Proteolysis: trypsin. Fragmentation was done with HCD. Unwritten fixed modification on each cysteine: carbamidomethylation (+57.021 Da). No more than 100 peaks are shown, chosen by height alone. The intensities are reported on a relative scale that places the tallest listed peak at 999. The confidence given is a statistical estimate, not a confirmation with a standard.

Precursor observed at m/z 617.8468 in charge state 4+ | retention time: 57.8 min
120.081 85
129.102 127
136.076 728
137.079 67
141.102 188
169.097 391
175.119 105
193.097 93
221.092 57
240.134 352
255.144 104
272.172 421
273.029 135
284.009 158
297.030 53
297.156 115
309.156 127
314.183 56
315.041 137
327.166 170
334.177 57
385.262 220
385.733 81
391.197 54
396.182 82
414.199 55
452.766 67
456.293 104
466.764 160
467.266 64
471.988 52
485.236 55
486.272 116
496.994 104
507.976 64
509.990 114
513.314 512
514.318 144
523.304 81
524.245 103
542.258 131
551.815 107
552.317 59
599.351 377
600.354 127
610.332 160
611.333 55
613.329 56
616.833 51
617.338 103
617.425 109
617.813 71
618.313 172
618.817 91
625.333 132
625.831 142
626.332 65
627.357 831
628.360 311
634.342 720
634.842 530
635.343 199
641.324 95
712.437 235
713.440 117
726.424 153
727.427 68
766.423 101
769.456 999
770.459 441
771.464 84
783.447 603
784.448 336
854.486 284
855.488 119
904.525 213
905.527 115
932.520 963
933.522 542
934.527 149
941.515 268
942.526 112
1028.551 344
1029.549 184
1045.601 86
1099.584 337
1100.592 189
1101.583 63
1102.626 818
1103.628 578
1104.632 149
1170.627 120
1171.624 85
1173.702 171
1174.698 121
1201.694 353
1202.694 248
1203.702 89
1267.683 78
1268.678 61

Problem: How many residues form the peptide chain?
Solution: Residue count: 25.

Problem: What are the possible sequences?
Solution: RSEILLGYLGVPAASSAGVNGALPR, almost certain, 99%

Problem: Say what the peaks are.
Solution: 769.456 [b7] | 932.520 [b8] | 627.357 [y6] | 1102.626 [b10] | 136.076 [imm. Y] | 634.342 [y14++] | 783.447 [y8] | 1103.628 [b10 M+1] | 933.522 [b8 M+1] | 634.842 [y14++ M+1] | 513.314 [y5] | 770.459 [b7 M+1] | 272.172 [y2] | 169.097 [int(PA)] | 599.351 [b5] | 1201.694 [b11] | 240.134 [int(PAA)] | 1028.551 [y11] | 1099.584 [y12] | 784.448 [y8 M+1] | 628.360 [y6 M+1] | 854.486 [y9] | 941.515 [y10] | 1202.694 [b11 M+1] | 712.437 [b6] | 904.525 [a8] | 635.343 [y14++ M+2] | 1100.592 [y12 M+1] | 141.102 [int(PA-CO)] | 1029.549 [y11 M+1] | 1173.702 [a11] | 327.166 [int(PAAS)] | 466.764 [b8++] | 610.332 [y6-NH3] | 726.424 [y7] | 1104.632 [b10 M+2] | 934.527 [b8 M+2] | 514.318 [y5 M+1] | 625.831 [y14-NH3++] | 625.333 [y14-H2O++] | 600.354 [b5 M+1] | 1174.698 [a11 M+1] | 1170.627 [y13] | 855.488 [y9 M+1] | 713.440 [b6 M+1] | 486.272 [b4] | 905.527 [a8 M+1] | 942.526 [y10 M+1] | 551.815 [b10++] | 175.119 [y1] | 255.144 [y2-NH3] | 456.293 [y4] | 766.423 [y8-NH3] | 193.097 [int(GY-CO)] | 1203.702 [b11 M+2] | 1045.601 [b9] | 1171.624 [y13 M+1] | 771.464 [b7 M+2] | 523.304 [b9++] | 1267.683 [y14] | 727.427 [y7 M+1] | 137.079 [imm. Y M+1] | 626.332 [y14-NH3++ M+1] | 467.266 [b8++ M+1] | 1268.678 [y14 M+1] | 552.317 [b10++ M+1] | 334.177 [int(LGY)] | 221.092 [int(GY)] | 314.183 [y6++] | 611.333 [y6-NH3 M+1] | 414.199 [int(PAASS)] | 485.236 [int(PAASSA)] | 391.197 [int(GYLG)]

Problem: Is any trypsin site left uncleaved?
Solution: Missed cleavages: 1; C-terminal to R1.

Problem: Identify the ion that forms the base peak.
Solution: You are looking at b7 at m/z 769.456, which corresponds to the first 7 residues (RSEILLG), charge 1+.

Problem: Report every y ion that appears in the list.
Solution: y1, y2, y4, y5, y6, y7, y8, y9, y10, y11, y12, y13 and y14.